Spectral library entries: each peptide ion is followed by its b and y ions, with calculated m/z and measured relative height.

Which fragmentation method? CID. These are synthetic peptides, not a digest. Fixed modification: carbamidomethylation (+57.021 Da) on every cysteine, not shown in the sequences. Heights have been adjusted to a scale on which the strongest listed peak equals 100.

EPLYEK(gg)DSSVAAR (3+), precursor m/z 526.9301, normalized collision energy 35
175.119 Th / 6 "y1"
208.634 Th / 11 "y4^2"
227.103 Th / 1 "b2"
246.156 Th / 14 "y2"
252.150 Th / 6 "y5^2"
295.666 Th / 11 "y6^2"
317.193 Th / 100 "y3"
353.180 Th / 4 "y7^2"
416.262 Th / 62 "y4"
437.719 Th / 2 "b6^2"
474.249 Th / 42 "y8^2"
495.232 Th / 6 "b7^2"
503.294 Th / 55 "y5"
538.770 Th / 33 "y9^2"
582.264 Th / 4 "b9^2"
590.326 Th / 22 "y6"
620.302 Th / 31 "y10^2"
631.799 Th / 6 "b10^2"
632.293 Th / 10 "b5"
667.317 Th / 2 "b11^2"
676.844 Th / 19 "y11^2"
702.836 Th / 3 "b12^2"
705.353 Th / 18 "y7"
725.370 Th / 5 "y12^2"

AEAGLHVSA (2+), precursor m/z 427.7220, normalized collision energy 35
177.087 Th / 4 "y2"
201.087 Th / 50 "b2"
272.124 Th / 11 "b3"
276.155 Th / 3 "y3"
327.682 Th / 11 "y7^2"
329.146 Th / 4 "b4"
339.682 Th / 2 "b7^2"
383.198 Th / 24 "b8^2"
392.203 Th / 6 "y8^2"
413.214 Th / 15 "y4"
442.230 Th / 5 "b5"
526.298 Th / 4 "y5"
579.289 Th / 5 "b6"
583.320 Th / 25 "y6"
654.357 Th / 100 "y7"
678.357 Th / 7 "b7"
765.389 Th / 7 "b8"
783.400 Th / 2 "y8"

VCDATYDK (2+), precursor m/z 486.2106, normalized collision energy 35
260.106 Th / 21 "b2"
262.140 Th / 3 "y2"
375.133 Th / 7 "b3"
425.203 Th / 5 "y3"
436.676 Th / 21 "y7^2"
446.170 Th / 3 "b4"
526.251 Th / 7 "y4"
597.288 Th / 14 "y5"
712.315 Th / 100 "y6"
825.308 Th / 3 "b7"
872.345 Th / 26 "y7"

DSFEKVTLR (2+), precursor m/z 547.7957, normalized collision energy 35
175.119 Th / 6 "y1"
203.066 Th / 2 "b2"
288.203 Th / 5 "y2"
304.140 Th / 3 "b5^2"
308.711 Th / 4 "y5^2"
350.135 Th / 4 "b3"
373.232 Th / 3 "y6^2"
389.251 Th / 32 "y3"
446.766 Th / 43 "y7^2"
460.740 Th / 3 "b8^2"
479.177 Th / 8 "b4"
488.319 Th / 54 "y4"
490.282 Th / 100 "y8^2"
607.272 Th / 2 "b5"
616.414 Th / 55 "y5"
706.341 Th / 10 "b6"
745.457 Th / 36 "y6"
807.388 Th / 2 "b7"
892.525 Th / 7 "y7"
920.472 Th / 3 "b8"

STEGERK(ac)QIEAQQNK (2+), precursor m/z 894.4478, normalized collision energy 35
261.156 Th / 3 "y2"
389.214 Th / 3 "y3"
479.751 Th / 2 "y8^2"
517.273 Th / 6 "y4"
536.275 Th / 2 "b9^2"
588.310 Th / 37 "y5"
600.796 Th / 5 "b10^2"
636.315 Th / 8 "b11^2"
642.855 Th / 11 "y10^2"
660.295 Th / 8 "b6"
700.344 Th / 8 "b12^2"
707.376 Th / 2 "y11^2"
717.353 Th / 31 "y6"
735.887 Th / 54 "y12^2"
764.374 Th / 4 "b13^2"
800.408 Th / 10 "y13^2"
821.395 Th / 12 "b14^2"
830.400 Th / 34 "b7"
850.932 Th / 3 "y14^2"
958.459 Th / 33 "b8"
1071.543 Th / 63 "b9"
1128.601 Th / 8 "y9"
1200.585 Th / 100 "b10"
1271.623 Th / 48 "b11"
1284.702 Th / 3 "y10"
1399.681 Th / 45 "b12"
1527.740 Th / 27 "b13"
1641.783 Th / 5 "b14"

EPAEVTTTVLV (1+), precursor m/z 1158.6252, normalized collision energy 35
526.251 Th / 6 "b5"
532.334 Th / 1 "y5"
627.298 Th / 4 "b6"
728.346 Th / 7 "b7"
829.394 Th / 12 "b8"
928.462 Th / 100 "b9"
1029.583 Th / 3 "y10"
1041.546 Th / 72 "b10"

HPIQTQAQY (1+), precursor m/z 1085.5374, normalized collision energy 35
310.140 Th / 2 "y2"
348.203 Th / 1 "b3"
381.177 Th / 5 "y3"
476.262 Th / 4 "b4"
509.235 Th / 5 "y4"
577.309 Th / 14 "b5"
610.283 Th / 10 "y5"
705.368 Th / 21 "b6"
738.342 Th / 44 "y6"
776.405 Th / 33 "b7"
851.426 Th / 51 "y7"
904.464 Th / 75 "b8"
948.479 Th / 100 "y8"

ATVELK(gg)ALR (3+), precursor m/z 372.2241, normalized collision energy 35
144.605 Th / 7 "y2^2"
173.092 Th / 16 "b2"
175.119 Th / 5 "y1"
272.160 Th / 1 "b3"
288.203 Th / 9 "y2"
301.193 Th / 19 "y4^2"
357.735 Th / 18 "y5^2"
359.240 Th / 34 "y3"
378.716 Th / 1 "b6^2"
401.203 Th / 4 "b4"
414.235 Th / 3 "b7^2"
422.256 Th / 13 "y6^2"
470.777 Th / 2 "b8^2"
471.790 Th / 100 "y7^2"
514.287 Th / 5 "b5"
522.314 Th / 11 "y8^2"
601.378 Th / 2 "y4"
714.462 Th / 3 "y5"

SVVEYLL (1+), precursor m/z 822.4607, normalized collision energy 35
408.249 Th / 3 "y3"
415.219 Th / 4 "b4"
537.292 Th / 5 "y4"
578.282 Th / 31 "b5"
636.360 Th / 6 "y5"
691.366 Th / 100 "b6"

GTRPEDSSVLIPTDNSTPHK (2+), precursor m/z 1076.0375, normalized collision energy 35
381.224 Th / 6 "y3"
482.272 Th / 4 "y4"
541.273 Th / 1 "b5"
656.300 Th / 35 "b6"
661.359 Th / 3 "y12^2"
683.347 Th / 14 "y6"
798.374 Th / 4 "y7"
899.422 Th / 6 "y8"
918.952 Th / 3 "y17^2"
929.432 Th / 13 "b9"
996.474 Th / 100 "y9"
1002.985 Th / 16 "b19^2"
1042.516 Th / 21 "b10"
1047.527 Th / 1 "y19^2"
1109.559 Th / 6 "y10"
1155.600 Th / 95 "b11"
1222.643 Th / 7 "y11"
1321.711 Th / 2 "y12"
1353.701 Th / 1 "b13"
1468.728 Th / 43 "b14"
1495.775 Th / 28 "y14"
1610.802 Th / 9 "y15"
1669.803 Th / 2 "b16"
1770.850 Th / 25 "b17"

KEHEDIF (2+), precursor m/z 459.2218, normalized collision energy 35
166.086 Th / 34 "y1"
258.145 Th / 1 "b2"
262.627 Th / 2 "b4^2"
279.170 Th / 12 "y2"
320.140 Th / 12 "b5^2"
376.682 Th / 100 "b6^2"
394.197 Th / 3 "y3"
395.204 Th / 8 "b3"
523.240 Th / 3 "y4"
524.246 Th / 5 "b4"
639.273 Th / 35 "b5"
660.299 Th / 4 "y5"
752.357 Th / 61 "b6"
789.341 Th / 2 "y6"